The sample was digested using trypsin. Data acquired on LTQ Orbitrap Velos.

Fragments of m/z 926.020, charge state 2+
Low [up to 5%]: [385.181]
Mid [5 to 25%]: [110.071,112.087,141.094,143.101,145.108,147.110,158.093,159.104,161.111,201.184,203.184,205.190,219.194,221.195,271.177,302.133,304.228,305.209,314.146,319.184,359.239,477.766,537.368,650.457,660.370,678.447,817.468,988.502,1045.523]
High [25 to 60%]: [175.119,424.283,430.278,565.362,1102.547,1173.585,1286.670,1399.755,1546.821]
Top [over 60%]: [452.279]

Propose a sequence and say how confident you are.
[iTRAQ8plex]-FLIAGGGAAETEAALR [confident, 99%]

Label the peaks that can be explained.
112.087 is imm R-17, 158.093 is y1-17, 175.119 is y1, 271.177 is y2-17, 302.133 is int(AET), 359.239 is y3, 424.283 is a1, 430.278 is y4, 452.279 is b1, 537.368 is a2, 565.362 is b2, 650.457 is a3, 660.370 is y6, 678.447 is b3, 988.502 is y10, 1045.523 is y11, 1102.547 is y12, 1173.585 is y13, 1286.670 is y14, 1399.755 is y15

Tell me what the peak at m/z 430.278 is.
The ion at m/z 430.278 is y4, corresponding to the last 4 residues (AALR), charge 1+.